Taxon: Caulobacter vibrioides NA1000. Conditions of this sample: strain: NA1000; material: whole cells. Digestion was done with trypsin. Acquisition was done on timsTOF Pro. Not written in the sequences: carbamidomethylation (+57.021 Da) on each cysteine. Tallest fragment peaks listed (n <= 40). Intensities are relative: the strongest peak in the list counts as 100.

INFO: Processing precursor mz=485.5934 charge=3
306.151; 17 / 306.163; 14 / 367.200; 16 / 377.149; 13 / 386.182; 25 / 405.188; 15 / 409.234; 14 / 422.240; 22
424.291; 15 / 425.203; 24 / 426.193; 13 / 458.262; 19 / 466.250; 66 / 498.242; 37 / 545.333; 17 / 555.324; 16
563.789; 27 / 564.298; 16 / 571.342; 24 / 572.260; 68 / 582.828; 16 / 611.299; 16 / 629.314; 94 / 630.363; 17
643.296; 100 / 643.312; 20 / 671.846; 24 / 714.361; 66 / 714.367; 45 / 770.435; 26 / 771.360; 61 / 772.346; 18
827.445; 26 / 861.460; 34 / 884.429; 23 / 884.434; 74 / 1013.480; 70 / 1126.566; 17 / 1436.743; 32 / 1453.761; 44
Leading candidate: LSKLELQAEHMR
How sure: very likely, 90%
PTMs: none | Chemical formula: C62H107N19O19S | Calculated mass: 1453.7711 Da | Mass error: -8.8 ppm | Matched intensity: 43% | Measured neutral mass: 1453.758 Da
Identified fragments:
643.296	y5
884.434	y7
1013.480	y8
572.260	y4
771.360	y6
498.242	y8-H2O 2+
563.789	y9 2+
386.182	y6 2+
571.342	b5
458.262	int(SKLE)
1126.566	y9
424.291	b4-H2O
306.163	y2
426.193	y3-NH3
Likely also present: LRPMTDIYGHPR, charge 3, m/z 485.92; its peaks: y4 466.250, y5 629.314, b6 714.361, b7 827.445